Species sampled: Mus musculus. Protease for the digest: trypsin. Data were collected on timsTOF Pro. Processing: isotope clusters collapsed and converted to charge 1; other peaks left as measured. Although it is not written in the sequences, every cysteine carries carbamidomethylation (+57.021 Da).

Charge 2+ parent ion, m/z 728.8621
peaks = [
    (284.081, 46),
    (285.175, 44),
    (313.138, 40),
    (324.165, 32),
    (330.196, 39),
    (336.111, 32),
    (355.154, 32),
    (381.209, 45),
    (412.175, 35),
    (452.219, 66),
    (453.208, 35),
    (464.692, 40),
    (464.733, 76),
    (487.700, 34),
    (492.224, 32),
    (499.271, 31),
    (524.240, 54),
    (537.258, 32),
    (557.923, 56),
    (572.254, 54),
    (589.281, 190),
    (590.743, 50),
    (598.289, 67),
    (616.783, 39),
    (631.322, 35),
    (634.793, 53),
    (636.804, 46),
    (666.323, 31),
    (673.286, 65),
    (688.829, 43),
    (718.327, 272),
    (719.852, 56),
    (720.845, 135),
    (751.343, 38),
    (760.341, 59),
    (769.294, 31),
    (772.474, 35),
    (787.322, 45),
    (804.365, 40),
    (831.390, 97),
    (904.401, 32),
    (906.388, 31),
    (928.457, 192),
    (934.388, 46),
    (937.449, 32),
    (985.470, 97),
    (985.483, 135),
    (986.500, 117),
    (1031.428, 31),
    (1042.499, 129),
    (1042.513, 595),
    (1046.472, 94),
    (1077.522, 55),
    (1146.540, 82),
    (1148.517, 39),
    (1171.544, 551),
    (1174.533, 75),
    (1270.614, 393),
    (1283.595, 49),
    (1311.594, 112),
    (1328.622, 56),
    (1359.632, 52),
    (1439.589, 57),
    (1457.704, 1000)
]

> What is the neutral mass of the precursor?
1455.710 Da [(m/z − 1.00728) × 2].

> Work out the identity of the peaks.
  452.219 y3
  589.281 y4
  718.327 y5
  928.457 y7
  464.733 y7^2
  985.483 y8
  1042.513 y9
  1171.544 y10
  1270.614 y11
  572.254 y4-NH3
  719.852 parent-H2O^2

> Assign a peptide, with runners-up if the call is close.
SVVEGGPLEHNYR
Estimated confidence: 0.99
Other possibilities: none in contention